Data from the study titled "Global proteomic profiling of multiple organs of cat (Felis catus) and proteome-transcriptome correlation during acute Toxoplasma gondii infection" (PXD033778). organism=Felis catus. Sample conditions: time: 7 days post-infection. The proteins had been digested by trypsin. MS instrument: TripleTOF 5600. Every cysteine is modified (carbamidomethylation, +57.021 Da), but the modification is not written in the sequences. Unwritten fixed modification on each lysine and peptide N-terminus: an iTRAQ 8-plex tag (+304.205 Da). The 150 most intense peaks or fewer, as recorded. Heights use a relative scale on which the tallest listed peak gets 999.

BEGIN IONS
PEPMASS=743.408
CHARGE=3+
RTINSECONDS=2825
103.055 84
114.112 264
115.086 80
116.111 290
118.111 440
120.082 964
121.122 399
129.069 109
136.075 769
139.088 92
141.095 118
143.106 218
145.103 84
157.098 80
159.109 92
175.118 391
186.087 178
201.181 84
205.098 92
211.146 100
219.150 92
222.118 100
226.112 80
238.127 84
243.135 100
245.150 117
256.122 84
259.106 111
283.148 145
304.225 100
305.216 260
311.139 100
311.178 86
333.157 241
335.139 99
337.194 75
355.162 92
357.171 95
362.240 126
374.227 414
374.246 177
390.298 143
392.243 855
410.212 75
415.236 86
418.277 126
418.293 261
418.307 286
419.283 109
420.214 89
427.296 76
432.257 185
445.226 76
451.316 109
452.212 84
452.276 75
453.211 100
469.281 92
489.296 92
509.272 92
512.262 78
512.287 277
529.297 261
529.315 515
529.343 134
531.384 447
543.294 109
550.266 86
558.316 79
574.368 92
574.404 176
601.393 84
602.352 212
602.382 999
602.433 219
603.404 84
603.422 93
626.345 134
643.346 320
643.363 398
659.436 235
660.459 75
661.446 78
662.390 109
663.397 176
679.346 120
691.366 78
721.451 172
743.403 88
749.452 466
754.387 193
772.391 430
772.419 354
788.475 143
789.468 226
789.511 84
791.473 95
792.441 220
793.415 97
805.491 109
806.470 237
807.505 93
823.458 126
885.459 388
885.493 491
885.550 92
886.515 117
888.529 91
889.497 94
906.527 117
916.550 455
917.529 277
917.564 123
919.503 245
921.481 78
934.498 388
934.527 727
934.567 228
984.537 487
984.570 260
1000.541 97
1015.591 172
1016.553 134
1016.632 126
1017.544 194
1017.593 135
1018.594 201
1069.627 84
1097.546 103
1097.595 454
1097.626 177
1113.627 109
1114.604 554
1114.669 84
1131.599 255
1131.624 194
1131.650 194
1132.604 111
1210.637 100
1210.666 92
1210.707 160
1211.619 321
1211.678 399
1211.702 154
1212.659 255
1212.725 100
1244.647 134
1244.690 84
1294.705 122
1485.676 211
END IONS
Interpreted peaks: 175.118 (y1 +R); 432.257 (y4 +GTV); 529.315 (y5 +P); 643.346 (y6 +N); 772.391 (y7 +E); 885.493 (y8 +L); 984.537 (y9 +V); 1131.624 (y10 +F); 392.243 (b1 +S); 489.296 (b2 +P); 602.382 (b3 +L); 749.452 (b4 +F); 806.470 (b5 +G); 934.527 (b6 +Q); 1097.595 (b7 +Y); 1244.647 (b8 +F); 415.236 (y4-NH3); 512.287 (y5-NH3); 754.387 (y7-H2O); 1113.627 (y10-H2O); 1114.604 (y10-NH3); 788.475 (b5-H2O); 721.451 (a4); 906.527 (a6); 743.403 (prec+++); 333.157 (FGQ internal); 543.294 (PLFGQ internal); 136.075 (imm Y); 114.112 (tag reporter); 116.111 (tag reporter); 118.111 (tag reporter); 121.122 (tag reporter)
Best match: SPLFGQYFVLENPGTVR
Probability correct: 99%
Mods: only the fixed ones | Monoisotopic mass: 2227.1944 Da | Cleavages seen: 14 of 16 | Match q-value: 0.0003 | Organism: Felis catus